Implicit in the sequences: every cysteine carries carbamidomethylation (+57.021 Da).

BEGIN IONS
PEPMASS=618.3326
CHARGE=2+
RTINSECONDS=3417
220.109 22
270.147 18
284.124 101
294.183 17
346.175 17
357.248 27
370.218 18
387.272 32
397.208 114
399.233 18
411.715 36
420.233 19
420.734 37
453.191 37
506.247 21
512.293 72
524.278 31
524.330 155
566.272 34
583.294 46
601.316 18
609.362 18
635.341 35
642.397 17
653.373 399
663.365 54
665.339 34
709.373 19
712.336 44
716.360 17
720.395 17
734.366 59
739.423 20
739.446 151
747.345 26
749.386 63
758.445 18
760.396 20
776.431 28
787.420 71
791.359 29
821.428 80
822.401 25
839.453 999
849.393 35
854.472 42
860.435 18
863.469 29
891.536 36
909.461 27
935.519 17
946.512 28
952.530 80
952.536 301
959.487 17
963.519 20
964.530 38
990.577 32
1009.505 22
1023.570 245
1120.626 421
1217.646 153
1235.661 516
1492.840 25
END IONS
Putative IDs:
* DPALWEHVLR 0.99
Calculated mass: 1234.6459 Da
Mass error: +3.9 ppm
Neutral mass: 1234.651 Da
Explained peaks: 284.124 [b3], 387.272 [y3], 397.208 [b4], 411.715 [y6-NH3++], 420.233 [y6++], 453.191 [internal-WEH], 512.293 [y8++], 524.330 [y4], 566.272 [internal-LWEH], 583.294 [b5], 653.373 [y5], 712.336 [b6], 734.366 [internal-PALWEH], 839.453 [y6], 849.393 [b7], 935.519 [y7-NH3], 952.536 [y7], 1023.570 [y8], 1120.626 [y9], 1235.661 [precursor]

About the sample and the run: Material from Adineta vaga was analysed. Sample conditions: material: whole animal soluble protein extract. The proteins underwent trypsin digestion. Note that the instrument was timsTOF Pro.